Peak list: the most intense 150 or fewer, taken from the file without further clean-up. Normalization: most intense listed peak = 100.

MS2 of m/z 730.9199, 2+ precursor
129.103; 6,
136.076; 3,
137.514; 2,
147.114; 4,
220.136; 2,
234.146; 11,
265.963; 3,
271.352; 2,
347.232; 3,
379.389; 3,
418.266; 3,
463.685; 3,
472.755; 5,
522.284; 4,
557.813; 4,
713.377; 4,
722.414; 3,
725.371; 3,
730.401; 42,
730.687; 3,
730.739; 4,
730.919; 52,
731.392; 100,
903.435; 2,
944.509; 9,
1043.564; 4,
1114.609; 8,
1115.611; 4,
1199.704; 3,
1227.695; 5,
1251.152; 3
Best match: RGVPVTNYGVAISK
Estimated confidence: 0.90
Formula: C65H109N19O19
Calculated mass: 1459.8147 Da
Precursor mass error: +7.2 ppm
Matched intensity: 43%
From protein: [FeFe] hydrogenase H-cluster maturation GTPase HydF (hydF, A0A4P6HGB8)
Protein positions: 378-391
Stretches of unproven order: R1-G9
Peak assignments: 147.114 y1, 234.146 y2, 347.232 y3, 418.266 y4, 944.509 b9, 472.755 b9^2, 1043.564 b10, 522.284 b10^2, 1114.609 b11, 557.813 b11^2, 1227.695 b12, 129.103 y1-H2O, 1199.704 a12, 722.414 parent-NH3^2, 730.919 parent^2, 136.076 immonium Y, 1115.611 b11 isotope

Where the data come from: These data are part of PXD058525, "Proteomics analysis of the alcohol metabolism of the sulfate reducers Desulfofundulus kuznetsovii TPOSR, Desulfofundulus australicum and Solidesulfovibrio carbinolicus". The sample: material: cells; genotype: wild type; treatment: electron donor: ethanol; dose: 20 mM; medium: sulfate basal medium with cobalt and vitamin B12; time: mid-exponential phase. Proteolysis was carried out with trypsin. Fragmentation by HCD; spectra measured on Orbitrap Exploris 480.